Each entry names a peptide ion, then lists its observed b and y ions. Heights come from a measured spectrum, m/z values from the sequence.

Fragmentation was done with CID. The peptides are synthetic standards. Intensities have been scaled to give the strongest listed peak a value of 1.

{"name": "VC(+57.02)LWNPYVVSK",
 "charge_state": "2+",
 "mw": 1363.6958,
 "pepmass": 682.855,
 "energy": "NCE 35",
 "x": [234.1448, 260.1064, 333.2133, 373.1904, 432.2816, 553.3057, 559.2697, 633.3210, 673.3126, 692.3978, 806.4407, 933.4287, 992.5200, 1032.4972, 1105.6040, 1131.5656, 1218.5975],
 "rel": [0.090, 0.190, 0.110, 0.190, 0.030, 1.000, 0.150, 0.150, 0.170, 0.270, 0.410, 0.020, 0.490, 0.090, 0.810, 0.140, 0.030],
 "ion": ["y2", "b2", "y3", "b3", "y4", "y9++", "b4", "y10++", "b5", "y6", "y7", "b7", "y8", "b8", "y9", "b9", "b10"]}

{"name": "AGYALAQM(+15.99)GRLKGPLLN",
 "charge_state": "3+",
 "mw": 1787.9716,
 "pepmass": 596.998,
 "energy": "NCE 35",
 "x": [246.1448, 292.1292, 363.1663, 456.2816, 476.2504, 484.3060, 513.3031, 518.2557, 547.2875, 557.8237, 574.7977, 621.8530, 638.8452, 657.3715, 667.3559, 675.3461, 713.9136, 749.4321, 754.4822, 772.4243, 822.3815, 828.9664, 830.9638, 859.4745, 1035.5040, 1148.5881],
 "rel": [0.025, 0.114, 0.165, 0.025, 0.279, 0.101, 0.051, 0.063, 0.165, 0.089, 0.025, 0.228, 0.101, 0.759, 0.025, 0.038, 0.506, 0.392, 0.025, 0.190, 0.063, 1.000, 0.139, 0.063, 0.025, 0.025],
 "ion": ["y2", "b3", "b4", "y4", "b5", "y9++", "y5", "b10++", "b6", "y10++", "b11++", "y11++", "b12++", "y12++", "b13++", "b7", "y13++", "y14++", "y7", "b15++", "b8", "b16++", "y15++", "y16++", "b10", "b11"]}

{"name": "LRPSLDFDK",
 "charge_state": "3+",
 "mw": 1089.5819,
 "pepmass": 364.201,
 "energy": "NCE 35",
 "x": [147.1128, 205.1077, 227.6423, 262.1397, 270.1924, 284.1843, 319.1632, 341.6978, 409.2082, 411.2056, 415.2320, 454.2773, 472.7455, 489.2562, 524.2351, 567.3613, 637.3192, 682.3882],
 "rel": [0.020, 0.040, 0.060, 0.310, 1.000, 0.670, 0.090, 0.390, 0.390, 0.230, 0.030, 0.230, 0.020, 0.080, 0.970, 0.170, 0.020, 0.020],
 "ion": ["y1", "y3++", "b4++", "y2", "b2", "b5++", "y5++", "b6++", "y3", "y7++", "b7++", "b4", "b8++", "y8++", "y4", "b5", "y5", "b6"]}

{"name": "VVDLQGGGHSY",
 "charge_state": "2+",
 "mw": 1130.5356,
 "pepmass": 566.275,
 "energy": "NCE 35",
 "x": [182.0812, 199.1441, 260.6111, 269.1132, 314.1711, 353.1512, 406.1721, 409.6932, 427.2551, 432.2221, 463.1936, 467.2067, 475.7382, 516.7409, 520.2150, 555.3137, 577.2365, 612.3351, 669.3566, 705.2951, 726.3781, 818.3792, 863.4370, 933.4061, 950.4690, 1032.4745],
 "rel": [0.080, 0.220, 0.020, 0.060, 0.390, 0.020, 0.040, 0.010, 0.230, 0.030, 0.080, 0.180, 0.290, 0.080, 0.170, 0.390, 0.750, 0.080, 0.050, 0.360, 0.020, 0.200, 0.080, 1.000, 0.110, 0.020],
 "ion": ["y1", "b2", "y5++", "y2", "b3", "y7++", "y3", "y8++", "b4", "b9++", "y4", "y9++", "b10++", "y10++", "y5", "b5", "y6", "b6", "b7", "y7", "b8", "y8", "b9", "y9", "b10", "y10"]}

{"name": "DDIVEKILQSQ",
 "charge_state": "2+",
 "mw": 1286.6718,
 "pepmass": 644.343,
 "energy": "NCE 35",
 "x": [234.1084, 344.1452, 362.1670, 443.2137, 472.7742, 475.2511, 527.7926, 529.3162, 571.3086, 572.2562, 586.8297, 588.3351, 700.3512, 716.4301, 813.4352, 845.4727, 926.5193, 944.5411, 1054.5779, 1057.6252, 1141.6100],
 "rel": [0.360, 0.360, 0.300, 0.170, 0.030, 0.170, 0.050, 0.060, 0.060, 0.190, 0.020, 0.180, 0.090, 0.200, 0.280, 0.420, 0.840, 0.300, 1.000, 0.020, 0.150],
 "ion": ["y2", "b3", "y3", "b4", "y8++", "y4", "b9++", "y9++", "b10++", "b5", "y10++", "y5", "b6", "y6", "b7", "y7", "b8", "y8", "b9", "y9", "b10"]}

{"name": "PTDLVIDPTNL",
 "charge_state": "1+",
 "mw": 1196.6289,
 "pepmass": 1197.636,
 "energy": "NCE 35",
 "x": [427.2187, 444.2453, 526.2871, 559.2722, 639.3712, 672.3563, 754.3981, 771.4247, 851.4509, 884.5088, 952.4986, 1066.5415, 1100.5834],
 "rel": [0.100, 0.110, 0.250, 0.100, 0.260, 0.100, 1.000, 0.050, 0.020, 0.050, 0.150, 0.240, 0.010],
 "ion": ["b4", "y4", "b5", "y5", "b6", "y6", "b7", "y7", "b8", "y8", "b9", "b10", "y10"]}

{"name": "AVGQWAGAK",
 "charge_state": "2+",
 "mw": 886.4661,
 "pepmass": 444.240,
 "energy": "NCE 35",
 "x": [171.1128, 228.1343, 275.1714, 346.2085, 356.1928, 359.1876, 408.7218, 532.2878, 542.2722, 613.3093, 660.3464, 717.3679, 741.3679],
 "rel": [0.220, 0.020, 0.040, 0.040, 0.030, 0.080, 0.070, 0.110, 0.020, 0.030, 0.030, 1.000, 0.030],
 "ion": ["b2", "b3", "y3", "y4", "b4", "y7++", "y8++", "y5", "b5", "b6", "y6", "y7", "b8"]}

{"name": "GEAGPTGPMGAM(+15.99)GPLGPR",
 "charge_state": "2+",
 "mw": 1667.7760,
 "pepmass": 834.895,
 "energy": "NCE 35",
 "x": [272.1717, 315.1299, 329.1932, 442.2773, 513.2303, 539.3300, 550.2730, 570.2518, 578.7837, 596.3515, 629.3076, 677.8339, 706.3447, 741.8632, 743.3868, 798.3451, 806.3845, 814.4240, 855.3665, 871.4454, 926.4036, 1002.4860, 1073.4391, 1099.5387, 1130.4604, 1156.5602, 1257.6078, 1340.5973, 1354.6606, 1397.6188, 1411.6820],
 "rel": [0.030, 0.010, 0.110, 0.020, 0.090, 0.090, 0.030, 0.120, 0.060, 0.300, 0.020, 0.930, 1.000, 0.930, 0.230, 0.140, 0.030, 0.120, 0.030, 0.410, 0.070, 0.040, 0.110, 0.720, 0.040, 0.510, 0.050, 0.120, 0.060, 0.050, 0.010],
 "ion": ["y2", "b4", "y3", "y4", "b6", "y5", "y11++", "b7", "y12++", "y6", "y13++", "y14++", "y15++", "y16++", "y7", "b9", "y17++", "y8", "b10", "y9", "b11", "y10", "b12", "y11", "b13", "y12", "y13", "b15", "y14", "b16", "y15"]}

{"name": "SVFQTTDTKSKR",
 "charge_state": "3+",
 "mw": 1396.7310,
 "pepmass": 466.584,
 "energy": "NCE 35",
 "x": [187.1077, 310.1979, 418.2352, 532.7884, 606.3226],
 "rel": [0.050, 0.040, 0.020, 0.050, 1.000],
 "ion": ["b2", "y5++", "y7++", "y9++", "y10++"]}

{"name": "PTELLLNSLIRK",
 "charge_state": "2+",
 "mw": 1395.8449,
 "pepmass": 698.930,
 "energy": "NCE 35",
 "x": [199.1077, 303.2139, 328.1503, 416.2980, 422.2742, 441.2344, 478.8162, 529.3820, 535.3582, 554.3184, 599.8795, 616.4141, 625.8770, 650.4034, 667.4025, 730.4570, 781.4454, 843.5411, 868.4775, 956.6251, 981.5615, 1069.7092, 1094.6456, 1198.7518, 1250.7467, 1299.7994],
 "rel": [0.020, 0.160, 0.240, 0.120, 0.010, 0.420, 0.030, 0.130, 0.090, 0.330, 0.320, 0.300, 0.440, 0.300, 0.270, 0.780, 0.060, 1.000, 0.040, 0.560, 0.050, 0.220, 0.050, 0.130, 0.080, 0.030],
 "ion": ["b2", "y2", "b3", "y3", "y7++", "b4", "y8++", "y4", "y9++", "b5", "y10++", "y5", "b11++", "y11++", "b6", "y6", "b7", "y7", "b8", "y8", "b9", "y9", "b10", "y10", "b11", "y11"]}

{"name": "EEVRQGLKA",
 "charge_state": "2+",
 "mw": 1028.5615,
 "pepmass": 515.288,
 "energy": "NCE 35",
 "x": [218.1499, 259.0925, 331.2340, 350.1747, 358.1609, 386.2454, 388.2554, 406.7167, 450.7667, 470.7642, 642.3206, 672.4152, 699.3420, 771.4835, 812.4261],
 "rel": [0.190, 0.080, 0.030, 0.020, 0.010, 0.570, 0.050, 0.030, 0.210, 0.260, 0.060, 0.100, 0.070, 0.110, 1.000],
 "ion": ["y2", "b2", "y3", "b6++", "b3", "y7++", "y4", "b7++", "y8++", "b8++", "b5", "y6", "b6", "y7", "b7"]}

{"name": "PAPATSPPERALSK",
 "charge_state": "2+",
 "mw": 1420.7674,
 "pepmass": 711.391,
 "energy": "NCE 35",
 "x": [234.1448, 337.1870, 438.2347, 449.2613, 525.2667, 538.2802, 543.3011, 574.3671, 594.8222, 627.3461, 638.3383, 662.8646, 703.4097, 800.4625, 848.4149, 897.5153, 984.5472, 1085.5950, 1156.6321, 1188.6372, 1253.6848, 1275.6692],
 "rel": [0.010, 0.020, 0.010, 0.010, 0.040, 0.010, 0.020, 0.020, 0.020, 1.000, 0.030, 0.060, 0.090, 0.020, 0.010, 0.260, 0.090, 0.060, 0.010, 0.050, 0.030, 0.020],
 "ion": ["y2", "b4", "b5", "y8++", "b6", "b11++", "y10++", "y5", "b12++", "y12++", "b13++", "y13++", "y6", "y7", "b9", "y8", "y9", "y10", "y11", "b12", "y12", "b13"]}